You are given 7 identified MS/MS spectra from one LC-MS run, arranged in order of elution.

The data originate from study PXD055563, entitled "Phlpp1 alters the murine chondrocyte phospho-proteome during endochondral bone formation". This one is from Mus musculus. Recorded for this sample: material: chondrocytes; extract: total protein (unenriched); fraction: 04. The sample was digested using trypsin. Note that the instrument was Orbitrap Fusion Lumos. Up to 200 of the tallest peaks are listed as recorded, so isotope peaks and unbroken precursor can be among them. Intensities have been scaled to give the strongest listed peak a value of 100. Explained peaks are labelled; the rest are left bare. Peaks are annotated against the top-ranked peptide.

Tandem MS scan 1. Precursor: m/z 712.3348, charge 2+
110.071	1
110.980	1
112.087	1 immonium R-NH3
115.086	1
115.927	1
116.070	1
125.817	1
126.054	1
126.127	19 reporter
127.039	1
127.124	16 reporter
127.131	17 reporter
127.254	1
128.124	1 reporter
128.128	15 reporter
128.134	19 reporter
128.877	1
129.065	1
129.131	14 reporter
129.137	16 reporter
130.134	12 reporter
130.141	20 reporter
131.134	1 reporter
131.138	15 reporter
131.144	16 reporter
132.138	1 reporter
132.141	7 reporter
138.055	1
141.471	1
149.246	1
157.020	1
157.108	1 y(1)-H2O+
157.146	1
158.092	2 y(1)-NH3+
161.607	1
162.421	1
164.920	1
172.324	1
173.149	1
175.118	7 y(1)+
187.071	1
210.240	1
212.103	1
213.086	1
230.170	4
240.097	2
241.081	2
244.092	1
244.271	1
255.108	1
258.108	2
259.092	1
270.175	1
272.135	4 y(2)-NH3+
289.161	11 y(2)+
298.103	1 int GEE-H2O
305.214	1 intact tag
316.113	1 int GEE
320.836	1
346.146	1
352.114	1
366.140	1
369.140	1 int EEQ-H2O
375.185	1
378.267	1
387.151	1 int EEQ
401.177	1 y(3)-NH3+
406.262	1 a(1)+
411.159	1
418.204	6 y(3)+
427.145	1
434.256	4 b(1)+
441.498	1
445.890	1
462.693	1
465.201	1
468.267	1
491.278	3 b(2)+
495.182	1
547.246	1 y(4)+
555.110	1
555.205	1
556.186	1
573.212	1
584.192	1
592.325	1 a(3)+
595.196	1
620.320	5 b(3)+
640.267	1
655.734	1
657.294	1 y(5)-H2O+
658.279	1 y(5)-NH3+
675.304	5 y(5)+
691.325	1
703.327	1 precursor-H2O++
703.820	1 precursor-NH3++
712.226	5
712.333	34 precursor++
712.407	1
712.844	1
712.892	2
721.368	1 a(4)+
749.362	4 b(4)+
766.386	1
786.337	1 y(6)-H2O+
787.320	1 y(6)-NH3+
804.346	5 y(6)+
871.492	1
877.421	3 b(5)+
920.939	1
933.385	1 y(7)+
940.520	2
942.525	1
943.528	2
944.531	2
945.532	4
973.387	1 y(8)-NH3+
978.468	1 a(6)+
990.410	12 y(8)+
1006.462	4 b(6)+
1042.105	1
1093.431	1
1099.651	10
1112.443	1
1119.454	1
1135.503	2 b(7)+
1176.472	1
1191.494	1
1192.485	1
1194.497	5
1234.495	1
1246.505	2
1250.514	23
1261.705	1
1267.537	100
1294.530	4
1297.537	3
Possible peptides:
  [TMTpro]-EGEEQEENR, probability 0.99

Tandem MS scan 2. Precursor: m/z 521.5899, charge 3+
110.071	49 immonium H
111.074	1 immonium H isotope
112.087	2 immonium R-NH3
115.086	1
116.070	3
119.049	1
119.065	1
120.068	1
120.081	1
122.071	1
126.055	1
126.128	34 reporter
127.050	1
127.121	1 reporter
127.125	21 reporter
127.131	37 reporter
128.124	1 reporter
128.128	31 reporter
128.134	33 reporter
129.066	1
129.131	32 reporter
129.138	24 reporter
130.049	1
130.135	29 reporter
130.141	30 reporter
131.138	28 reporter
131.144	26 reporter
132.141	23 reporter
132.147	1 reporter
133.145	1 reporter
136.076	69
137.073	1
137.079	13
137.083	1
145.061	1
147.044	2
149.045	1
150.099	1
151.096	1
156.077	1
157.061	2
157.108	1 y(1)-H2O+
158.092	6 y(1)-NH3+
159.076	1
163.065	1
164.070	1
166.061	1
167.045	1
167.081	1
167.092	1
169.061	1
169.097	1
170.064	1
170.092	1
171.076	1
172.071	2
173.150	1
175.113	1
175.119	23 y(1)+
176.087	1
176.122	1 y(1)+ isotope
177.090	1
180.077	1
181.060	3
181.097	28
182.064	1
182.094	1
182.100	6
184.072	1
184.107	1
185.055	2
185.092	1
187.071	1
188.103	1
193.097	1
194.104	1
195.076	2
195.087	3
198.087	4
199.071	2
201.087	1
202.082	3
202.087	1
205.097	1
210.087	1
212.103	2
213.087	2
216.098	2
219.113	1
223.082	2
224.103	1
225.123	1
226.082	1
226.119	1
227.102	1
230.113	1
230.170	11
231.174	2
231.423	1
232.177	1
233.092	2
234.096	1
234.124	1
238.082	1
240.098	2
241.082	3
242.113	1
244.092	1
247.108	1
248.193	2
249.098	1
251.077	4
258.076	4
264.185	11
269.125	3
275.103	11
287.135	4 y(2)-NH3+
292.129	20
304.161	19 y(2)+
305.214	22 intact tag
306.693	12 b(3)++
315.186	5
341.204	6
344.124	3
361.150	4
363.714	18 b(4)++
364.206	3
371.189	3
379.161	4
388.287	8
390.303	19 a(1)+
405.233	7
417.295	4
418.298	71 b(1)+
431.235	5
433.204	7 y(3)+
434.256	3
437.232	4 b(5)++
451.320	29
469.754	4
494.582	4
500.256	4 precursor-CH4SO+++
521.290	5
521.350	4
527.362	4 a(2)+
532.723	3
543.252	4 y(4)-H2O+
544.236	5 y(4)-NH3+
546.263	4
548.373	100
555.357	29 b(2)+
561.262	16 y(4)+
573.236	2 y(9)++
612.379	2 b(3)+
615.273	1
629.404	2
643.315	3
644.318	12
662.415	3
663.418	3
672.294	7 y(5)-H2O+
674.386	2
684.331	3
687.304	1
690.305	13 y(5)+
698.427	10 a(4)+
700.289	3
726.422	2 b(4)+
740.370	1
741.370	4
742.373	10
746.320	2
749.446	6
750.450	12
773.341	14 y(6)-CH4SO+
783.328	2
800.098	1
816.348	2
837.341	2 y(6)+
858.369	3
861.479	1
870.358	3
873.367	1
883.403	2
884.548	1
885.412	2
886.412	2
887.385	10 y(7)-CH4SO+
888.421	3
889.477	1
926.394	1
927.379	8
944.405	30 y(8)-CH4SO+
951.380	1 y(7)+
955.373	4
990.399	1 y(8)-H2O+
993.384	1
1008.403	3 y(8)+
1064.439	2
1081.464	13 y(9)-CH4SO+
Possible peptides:
  [TMTpro]-LHGNM[Oxidation]EQEER, probability 0.99

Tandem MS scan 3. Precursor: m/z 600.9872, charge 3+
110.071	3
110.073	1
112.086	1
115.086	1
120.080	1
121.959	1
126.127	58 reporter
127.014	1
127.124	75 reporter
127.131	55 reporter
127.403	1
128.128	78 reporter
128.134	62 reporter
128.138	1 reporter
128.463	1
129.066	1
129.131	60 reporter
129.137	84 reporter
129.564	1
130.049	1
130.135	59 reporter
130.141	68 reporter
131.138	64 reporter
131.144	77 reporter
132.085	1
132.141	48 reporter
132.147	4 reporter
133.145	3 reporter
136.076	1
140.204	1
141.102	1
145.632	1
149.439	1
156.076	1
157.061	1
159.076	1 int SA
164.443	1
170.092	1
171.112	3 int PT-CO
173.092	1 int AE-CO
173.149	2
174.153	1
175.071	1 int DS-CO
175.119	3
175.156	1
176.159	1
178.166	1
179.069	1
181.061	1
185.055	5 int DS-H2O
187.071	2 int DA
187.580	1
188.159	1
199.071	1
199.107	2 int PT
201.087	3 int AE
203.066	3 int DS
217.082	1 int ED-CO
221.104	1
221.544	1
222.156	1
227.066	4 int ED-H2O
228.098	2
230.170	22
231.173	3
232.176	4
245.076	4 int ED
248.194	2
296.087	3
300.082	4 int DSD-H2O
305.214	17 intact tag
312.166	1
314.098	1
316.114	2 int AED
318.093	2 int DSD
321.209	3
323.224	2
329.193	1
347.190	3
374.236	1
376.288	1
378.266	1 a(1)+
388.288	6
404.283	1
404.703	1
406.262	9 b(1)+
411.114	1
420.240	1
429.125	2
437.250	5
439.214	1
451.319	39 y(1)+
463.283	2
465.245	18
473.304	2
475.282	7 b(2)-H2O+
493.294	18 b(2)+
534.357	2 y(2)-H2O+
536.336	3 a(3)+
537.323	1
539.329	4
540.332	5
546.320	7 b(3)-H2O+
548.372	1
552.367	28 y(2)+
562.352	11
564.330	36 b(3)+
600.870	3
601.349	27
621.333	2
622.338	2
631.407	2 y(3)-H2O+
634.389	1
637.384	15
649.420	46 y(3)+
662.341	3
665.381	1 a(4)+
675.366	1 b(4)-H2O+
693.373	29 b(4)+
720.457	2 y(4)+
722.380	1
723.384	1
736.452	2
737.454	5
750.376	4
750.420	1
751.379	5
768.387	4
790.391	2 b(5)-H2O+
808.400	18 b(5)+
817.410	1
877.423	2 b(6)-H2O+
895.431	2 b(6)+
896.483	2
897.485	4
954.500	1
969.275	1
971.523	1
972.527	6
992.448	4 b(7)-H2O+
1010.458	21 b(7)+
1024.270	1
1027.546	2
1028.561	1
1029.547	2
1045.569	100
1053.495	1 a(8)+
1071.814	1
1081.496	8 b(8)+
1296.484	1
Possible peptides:
  [TMTpro]-TSAEDSDAAPTK[TMTpro], probability 0.99

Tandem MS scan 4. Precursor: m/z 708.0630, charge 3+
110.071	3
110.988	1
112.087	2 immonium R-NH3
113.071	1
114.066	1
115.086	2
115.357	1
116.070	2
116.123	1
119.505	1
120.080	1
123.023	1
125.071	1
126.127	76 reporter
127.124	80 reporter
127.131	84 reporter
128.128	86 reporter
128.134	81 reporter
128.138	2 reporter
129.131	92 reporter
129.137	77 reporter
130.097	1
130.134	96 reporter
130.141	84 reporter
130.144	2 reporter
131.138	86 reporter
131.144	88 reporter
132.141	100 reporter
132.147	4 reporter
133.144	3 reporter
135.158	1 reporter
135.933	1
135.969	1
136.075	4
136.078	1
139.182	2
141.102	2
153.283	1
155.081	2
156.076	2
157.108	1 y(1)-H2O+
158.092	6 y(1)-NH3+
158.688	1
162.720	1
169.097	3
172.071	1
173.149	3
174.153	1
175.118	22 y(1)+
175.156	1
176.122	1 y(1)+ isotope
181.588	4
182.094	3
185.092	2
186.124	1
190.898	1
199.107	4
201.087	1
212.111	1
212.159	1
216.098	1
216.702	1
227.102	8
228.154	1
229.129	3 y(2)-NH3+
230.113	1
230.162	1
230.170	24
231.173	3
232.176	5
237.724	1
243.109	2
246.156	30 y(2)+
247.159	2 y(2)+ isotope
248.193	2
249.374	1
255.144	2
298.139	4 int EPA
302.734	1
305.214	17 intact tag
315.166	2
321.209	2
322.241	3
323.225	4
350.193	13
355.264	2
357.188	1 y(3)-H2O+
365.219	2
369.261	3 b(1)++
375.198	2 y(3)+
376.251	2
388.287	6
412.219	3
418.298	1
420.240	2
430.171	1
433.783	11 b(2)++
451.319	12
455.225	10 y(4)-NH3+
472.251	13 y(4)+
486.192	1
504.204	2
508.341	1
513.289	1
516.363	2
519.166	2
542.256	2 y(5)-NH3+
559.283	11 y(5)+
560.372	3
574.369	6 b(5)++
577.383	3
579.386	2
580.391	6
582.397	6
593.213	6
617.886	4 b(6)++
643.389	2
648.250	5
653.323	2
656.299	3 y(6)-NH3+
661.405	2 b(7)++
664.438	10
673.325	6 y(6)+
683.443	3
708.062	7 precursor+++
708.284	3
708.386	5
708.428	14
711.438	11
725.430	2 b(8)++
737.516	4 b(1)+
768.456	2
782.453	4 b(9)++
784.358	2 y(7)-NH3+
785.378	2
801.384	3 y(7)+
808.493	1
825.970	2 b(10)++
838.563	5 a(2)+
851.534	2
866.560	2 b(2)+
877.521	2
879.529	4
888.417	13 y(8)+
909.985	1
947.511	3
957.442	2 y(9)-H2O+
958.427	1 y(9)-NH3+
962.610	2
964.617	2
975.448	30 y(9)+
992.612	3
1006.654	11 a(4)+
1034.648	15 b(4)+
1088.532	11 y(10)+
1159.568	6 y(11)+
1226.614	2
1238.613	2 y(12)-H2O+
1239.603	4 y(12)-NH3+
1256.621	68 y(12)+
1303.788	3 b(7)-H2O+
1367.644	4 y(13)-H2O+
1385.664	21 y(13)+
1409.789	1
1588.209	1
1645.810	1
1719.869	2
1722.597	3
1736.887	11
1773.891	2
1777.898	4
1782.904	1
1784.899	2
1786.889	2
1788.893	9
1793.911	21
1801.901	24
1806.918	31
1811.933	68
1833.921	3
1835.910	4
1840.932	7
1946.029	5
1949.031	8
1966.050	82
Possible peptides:
  [TMTpro]-K[TMTpro]EPAISSQNSPEAR, probability 0.99

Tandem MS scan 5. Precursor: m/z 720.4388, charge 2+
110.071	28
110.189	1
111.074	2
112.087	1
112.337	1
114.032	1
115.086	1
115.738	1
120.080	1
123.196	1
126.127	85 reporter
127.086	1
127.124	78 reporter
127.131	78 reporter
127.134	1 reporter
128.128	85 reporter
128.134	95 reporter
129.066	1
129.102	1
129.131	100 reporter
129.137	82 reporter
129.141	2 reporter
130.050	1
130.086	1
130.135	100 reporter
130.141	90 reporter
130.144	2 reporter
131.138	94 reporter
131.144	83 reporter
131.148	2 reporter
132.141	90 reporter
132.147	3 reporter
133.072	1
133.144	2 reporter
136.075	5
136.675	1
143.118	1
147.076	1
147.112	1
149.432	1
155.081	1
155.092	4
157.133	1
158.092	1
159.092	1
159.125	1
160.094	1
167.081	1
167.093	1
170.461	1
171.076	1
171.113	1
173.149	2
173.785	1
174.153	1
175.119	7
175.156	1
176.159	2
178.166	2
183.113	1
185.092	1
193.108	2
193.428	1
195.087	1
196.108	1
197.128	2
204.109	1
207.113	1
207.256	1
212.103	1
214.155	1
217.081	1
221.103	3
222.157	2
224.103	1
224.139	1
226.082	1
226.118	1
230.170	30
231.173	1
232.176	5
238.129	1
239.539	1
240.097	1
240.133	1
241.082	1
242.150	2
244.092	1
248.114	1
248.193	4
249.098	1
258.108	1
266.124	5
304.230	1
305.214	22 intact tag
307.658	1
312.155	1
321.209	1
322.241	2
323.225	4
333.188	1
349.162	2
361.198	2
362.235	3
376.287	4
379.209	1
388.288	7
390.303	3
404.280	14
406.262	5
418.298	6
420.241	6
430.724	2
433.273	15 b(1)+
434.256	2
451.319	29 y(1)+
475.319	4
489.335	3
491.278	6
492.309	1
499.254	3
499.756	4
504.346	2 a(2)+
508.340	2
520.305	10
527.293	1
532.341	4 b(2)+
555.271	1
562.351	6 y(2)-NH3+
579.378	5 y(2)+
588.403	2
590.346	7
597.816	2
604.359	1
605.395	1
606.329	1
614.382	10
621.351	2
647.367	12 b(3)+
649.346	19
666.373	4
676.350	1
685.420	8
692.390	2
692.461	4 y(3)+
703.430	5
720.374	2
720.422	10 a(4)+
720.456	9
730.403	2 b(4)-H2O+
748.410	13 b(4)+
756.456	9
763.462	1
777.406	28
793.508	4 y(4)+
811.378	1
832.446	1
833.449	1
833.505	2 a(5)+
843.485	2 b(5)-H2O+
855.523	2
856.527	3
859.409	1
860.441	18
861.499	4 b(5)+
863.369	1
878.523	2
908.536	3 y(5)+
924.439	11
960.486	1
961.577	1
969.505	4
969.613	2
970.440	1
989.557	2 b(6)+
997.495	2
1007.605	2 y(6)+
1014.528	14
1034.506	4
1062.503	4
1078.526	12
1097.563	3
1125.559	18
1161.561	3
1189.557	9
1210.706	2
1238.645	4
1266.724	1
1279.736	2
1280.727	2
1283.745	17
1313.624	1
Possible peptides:
  [TMTpro]-QVDTLQK[TMTpro], probability 0.99
Looks chimeric with: [TMTpro]-TNEQM[Oxidation]HQLVAAYK[TMTpro] [z=3] - b(2)+ 520.31, y(2)+ 614.38, b(3)+ 649.35, y(3)+ 685.42, y(4)+ 756.46, b(4)+ 777.41, y(5)+ 855.52, b(5)+ 924.44, b(7)+ 1189.56

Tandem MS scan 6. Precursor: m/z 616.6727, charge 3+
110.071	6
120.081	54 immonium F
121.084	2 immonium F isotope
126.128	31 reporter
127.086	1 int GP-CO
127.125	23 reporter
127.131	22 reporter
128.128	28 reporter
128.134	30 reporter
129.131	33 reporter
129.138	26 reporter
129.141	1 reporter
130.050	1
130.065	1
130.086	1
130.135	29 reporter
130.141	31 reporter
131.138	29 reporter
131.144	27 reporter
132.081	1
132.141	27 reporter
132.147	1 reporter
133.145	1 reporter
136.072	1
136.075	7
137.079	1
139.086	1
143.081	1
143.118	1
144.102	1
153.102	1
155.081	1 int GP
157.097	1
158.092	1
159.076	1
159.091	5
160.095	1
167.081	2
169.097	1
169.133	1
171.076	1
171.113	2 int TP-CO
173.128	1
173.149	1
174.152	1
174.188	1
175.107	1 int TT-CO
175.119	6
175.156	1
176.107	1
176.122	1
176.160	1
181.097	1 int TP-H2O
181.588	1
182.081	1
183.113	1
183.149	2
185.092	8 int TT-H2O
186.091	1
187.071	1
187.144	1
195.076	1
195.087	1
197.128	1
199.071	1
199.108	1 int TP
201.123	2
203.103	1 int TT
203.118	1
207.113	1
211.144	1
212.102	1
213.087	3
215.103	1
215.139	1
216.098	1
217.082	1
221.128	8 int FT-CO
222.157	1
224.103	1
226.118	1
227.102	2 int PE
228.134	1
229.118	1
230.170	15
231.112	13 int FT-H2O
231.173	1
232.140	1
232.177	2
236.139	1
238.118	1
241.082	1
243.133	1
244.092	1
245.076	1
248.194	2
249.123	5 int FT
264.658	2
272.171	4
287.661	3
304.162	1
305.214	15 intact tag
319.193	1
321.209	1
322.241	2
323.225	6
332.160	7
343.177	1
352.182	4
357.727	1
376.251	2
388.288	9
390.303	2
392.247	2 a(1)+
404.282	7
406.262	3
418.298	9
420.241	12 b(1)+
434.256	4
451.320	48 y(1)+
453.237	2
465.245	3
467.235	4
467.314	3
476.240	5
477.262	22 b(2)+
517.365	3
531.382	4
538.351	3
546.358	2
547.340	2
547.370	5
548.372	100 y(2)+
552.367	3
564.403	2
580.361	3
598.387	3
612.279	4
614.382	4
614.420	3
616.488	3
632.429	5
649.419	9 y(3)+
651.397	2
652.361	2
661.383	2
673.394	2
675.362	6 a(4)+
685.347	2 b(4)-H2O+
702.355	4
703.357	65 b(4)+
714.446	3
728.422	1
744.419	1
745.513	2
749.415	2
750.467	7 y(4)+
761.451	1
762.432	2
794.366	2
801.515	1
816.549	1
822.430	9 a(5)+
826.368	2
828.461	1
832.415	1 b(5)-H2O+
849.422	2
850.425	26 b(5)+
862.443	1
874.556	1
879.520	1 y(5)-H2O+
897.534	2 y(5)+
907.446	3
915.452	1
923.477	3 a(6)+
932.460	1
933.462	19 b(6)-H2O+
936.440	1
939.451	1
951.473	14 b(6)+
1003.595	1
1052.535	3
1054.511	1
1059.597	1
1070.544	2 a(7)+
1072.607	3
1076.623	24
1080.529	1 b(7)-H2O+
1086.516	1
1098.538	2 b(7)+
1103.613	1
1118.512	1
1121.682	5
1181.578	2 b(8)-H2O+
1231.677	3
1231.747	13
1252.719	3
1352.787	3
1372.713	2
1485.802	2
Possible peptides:
  [TMTpro]-DGPEFTFTTPK[TMTpro], probability 0.99
Looks chimeric with: [TMTpro]-EINTFLTSGNYER [z=3] - y(1)+ 175.12, y(2)+ 304.16, b(2)+ 547.34, b(3)+ 661.38, b(4)+ 762.43, y(7)+ 826.37, y(8)+ 939.45, y(9)+ 1086.52

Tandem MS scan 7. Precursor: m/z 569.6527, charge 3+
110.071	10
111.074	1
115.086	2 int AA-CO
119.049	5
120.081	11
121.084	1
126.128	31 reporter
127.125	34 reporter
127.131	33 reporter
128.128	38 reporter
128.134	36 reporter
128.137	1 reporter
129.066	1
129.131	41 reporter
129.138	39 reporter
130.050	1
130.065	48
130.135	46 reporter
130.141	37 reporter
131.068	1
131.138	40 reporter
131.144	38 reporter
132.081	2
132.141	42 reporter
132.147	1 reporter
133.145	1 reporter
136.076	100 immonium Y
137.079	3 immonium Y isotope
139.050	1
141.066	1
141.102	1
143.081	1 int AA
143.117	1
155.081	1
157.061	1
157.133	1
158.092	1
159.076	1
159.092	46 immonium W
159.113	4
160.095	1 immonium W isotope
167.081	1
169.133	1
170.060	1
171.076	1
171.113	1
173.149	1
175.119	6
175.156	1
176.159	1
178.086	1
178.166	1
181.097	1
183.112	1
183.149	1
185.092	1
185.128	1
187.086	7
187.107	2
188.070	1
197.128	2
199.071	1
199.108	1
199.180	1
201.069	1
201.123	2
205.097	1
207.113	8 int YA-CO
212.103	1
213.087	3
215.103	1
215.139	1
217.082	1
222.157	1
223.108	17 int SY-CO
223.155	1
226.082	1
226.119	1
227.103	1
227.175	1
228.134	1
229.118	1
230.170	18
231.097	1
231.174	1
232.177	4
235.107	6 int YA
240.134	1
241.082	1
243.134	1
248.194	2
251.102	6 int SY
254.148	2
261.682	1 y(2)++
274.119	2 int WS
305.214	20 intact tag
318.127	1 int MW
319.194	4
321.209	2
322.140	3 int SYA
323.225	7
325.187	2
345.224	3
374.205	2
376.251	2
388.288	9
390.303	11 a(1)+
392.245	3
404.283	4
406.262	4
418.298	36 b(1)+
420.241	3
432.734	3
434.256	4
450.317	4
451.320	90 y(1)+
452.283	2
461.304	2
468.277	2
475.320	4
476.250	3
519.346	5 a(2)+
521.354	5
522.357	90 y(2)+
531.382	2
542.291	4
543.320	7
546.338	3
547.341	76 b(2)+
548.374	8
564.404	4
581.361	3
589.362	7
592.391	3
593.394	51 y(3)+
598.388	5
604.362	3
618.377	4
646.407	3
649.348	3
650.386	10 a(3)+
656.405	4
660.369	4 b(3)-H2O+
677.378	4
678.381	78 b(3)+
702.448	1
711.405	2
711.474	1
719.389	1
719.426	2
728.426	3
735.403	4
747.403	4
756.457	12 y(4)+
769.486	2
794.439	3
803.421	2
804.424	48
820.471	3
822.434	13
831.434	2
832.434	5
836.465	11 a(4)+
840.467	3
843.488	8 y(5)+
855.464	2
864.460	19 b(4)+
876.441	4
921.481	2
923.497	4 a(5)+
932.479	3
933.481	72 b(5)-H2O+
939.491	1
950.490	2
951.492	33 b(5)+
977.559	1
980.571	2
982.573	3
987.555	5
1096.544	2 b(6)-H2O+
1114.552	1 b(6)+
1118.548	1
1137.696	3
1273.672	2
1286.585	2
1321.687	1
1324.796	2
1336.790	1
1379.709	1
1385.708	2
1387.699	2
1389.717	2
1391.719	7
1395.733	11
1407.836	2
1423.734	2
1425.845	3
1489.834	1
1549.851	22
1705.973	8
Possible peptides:
  [TMTpro]-IEMWSYAAK[TMTpro], probability 0.99